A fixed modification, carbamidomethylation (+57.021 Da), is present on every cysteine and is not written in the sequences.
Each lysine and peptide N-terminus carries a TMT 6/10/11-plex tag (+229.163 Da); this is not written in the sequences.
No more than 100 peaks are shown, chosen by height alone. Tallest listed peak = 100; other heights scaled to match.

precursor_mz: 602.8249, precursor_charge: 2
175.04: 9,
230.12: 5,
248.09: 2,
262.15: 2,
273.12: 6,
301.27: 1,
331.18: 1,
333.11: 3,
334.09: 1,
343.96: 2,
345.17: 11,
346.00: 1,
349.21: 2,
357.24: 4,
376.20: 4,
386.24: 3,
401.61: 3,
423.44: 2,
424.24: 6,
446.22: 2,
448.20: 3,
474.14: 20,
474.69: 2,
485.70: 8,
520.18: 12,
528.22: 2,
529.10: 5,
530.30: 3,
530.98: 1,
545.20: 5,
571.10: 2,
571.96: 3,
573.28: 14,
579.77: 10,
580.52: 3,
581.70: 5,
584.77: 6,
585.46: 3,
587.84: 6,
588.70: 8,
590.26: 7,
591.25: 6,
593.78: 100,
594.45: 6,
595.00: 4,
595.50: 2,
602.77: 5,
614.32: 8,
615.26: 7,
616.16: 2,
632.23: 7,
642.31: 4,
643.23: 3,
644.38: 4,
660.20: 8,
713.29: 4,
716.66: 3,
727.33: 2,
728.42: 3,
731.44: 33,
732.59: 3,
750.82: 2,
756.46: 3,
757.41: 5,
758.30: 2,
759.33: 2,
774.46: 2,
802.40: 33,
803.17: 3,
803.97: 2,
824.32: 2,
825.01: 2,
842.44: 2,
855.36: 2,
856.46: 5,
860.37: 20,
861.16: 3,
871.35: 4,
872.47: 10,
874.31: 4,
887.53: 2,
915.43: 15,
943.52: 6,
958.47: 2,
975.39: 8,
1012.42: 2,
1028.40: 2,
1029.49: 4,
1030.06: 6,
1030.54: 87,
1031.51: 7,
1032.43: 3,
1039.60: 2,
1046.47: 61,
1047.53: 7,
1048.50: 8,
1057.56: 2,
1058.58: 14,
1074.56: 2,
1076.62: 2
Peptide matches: {"DEVSAALDR": "almost certain, 99%"}
Modified residues: only the fixed ones
Chemical formula: C47[13C]4H86N13[15N]O19
Calculated monoisotopic mass: 1203.6298 Da
Mass error: +4.5 ppm
Share of listed intensity explained: 50%
Cleavages seen: 7 of 8
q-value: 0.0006
From protein: dCTP deaminase (dcd, P63902)
Order not fixed by the main ion series: none
Fragment annotation: y1 at 175.04 | b1 at 345.17 | a2 at 446.22 | b2 or y4 at 474.14 | y5-NH3 at 528.22 | b3 at 573.28 | prec-H2O++ at 593.78 | y6-H2O at 614.32 | b4-H2O at 642.31 | b4 at 660.20 | y7 at 731.44 | y7 isotope at 732.59 | b6 at 802.40 | y8-H2O at 842.44 | y8 at 860.37 | b7 at 915.43 | b8-H2O at 1012.42 | b8 at 1030.54 | b8 isotope at 1031.51

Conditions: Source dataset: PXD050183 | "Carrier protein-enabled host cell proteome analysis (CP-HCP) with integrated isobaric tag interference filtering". Sampled organism(s): Escherichia coli. Conditions of this sample: strain: DH5-alpha; material: cell lysate digest; medium: LB broth. Digest: trypsin. Spectra were recorded on Orbitrap Fusion using CID fragmentation. Fragment tolerance: 0.5 m/z.